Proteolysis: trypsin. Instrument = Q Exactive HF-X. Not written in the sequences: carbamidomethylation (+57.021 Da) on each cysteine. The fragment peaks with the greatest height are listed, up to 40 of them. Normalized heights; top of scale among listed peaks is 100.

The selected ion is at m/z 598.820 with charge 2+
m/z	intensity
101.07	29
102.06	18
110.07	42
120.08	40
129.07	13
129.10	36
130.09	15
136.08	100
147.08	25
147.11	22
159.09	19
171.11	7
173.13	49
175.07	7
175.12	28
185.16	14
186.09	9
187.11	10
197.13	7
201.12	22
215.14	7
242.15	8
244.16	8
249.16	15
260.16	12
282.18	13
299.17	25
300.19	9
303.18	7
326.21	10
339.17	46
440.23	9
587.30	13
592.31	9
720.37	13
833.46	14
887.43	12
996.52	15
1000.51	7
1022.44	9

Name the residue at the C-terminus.
Residue: lysine (K).

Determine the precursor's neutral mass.
1195.625 Da. Working: subtract the proton mass 1.00728 from the m/z, then multiply by 2.

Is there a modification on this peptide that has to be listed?
None to report.

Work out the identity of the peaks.
y1 +K 147.11
y5 592.31
y6 +Q 720.37
y7 +L 833.46
y8 +Y 996.52
b2 +SL 201.12
y1-18 129.10
y1-17 130.09
a2 173.13
Imm-Q 101.07
Imm-Y 136.08

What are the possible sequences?
1) SLYLQMNSLK (high)

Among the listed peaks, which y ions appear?
y1, y5, y6, y7 and y8.